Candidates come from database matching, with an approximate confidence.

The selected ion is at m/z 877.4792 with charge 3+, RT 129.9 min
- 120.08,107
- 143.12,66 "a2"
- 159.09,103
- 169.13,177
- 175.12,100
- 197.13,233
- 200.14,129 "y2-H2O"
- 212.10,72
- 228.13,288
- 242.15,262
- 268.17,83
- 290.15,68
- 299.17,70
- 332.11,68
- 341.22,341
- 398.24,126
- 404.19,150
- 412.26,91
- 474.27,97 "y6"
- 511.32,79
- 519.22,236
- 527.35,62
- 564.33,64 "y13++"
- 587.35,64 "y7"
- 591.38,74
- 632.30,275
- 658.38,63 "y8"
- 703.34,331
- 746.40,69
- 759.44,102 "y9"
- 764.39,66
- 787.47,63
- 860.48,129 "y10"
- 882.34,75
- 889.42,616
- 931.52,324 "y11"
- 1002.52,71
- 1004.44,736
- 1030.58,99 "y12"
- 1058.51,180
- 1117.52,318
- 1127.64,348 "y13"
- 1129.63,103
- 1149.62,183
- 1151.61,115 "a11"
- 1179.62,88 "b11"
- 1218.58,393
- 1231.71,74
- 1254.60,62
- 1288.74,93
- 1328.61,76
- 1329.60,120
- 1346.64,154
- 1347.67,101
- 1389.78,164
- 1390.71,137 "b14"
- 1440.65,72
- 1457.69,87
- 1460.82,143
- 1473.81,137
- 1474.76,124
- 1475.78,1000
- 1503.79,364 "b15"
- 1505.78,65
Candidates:
- GLDSLLSIVQMPGGIPVATTAIGAAGAK + a sodium ion in place of a proton (+21.982 Da) (site open) (doubtful)
- GIDSLLSIVQMPGGIPVATTAIGAAGAK plus a sodium ion in place of a proton (+21.982 Da), site not determined (doubtful)

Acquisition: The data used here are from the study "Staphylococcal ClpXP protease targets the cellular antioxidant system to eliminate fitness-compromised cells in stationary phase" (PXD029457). The biological material was derived from Staphylococcus aureus. Peptides were generated by digestion with trypsin. Mass spectrometer used: Orbitrap Fusion Lumos.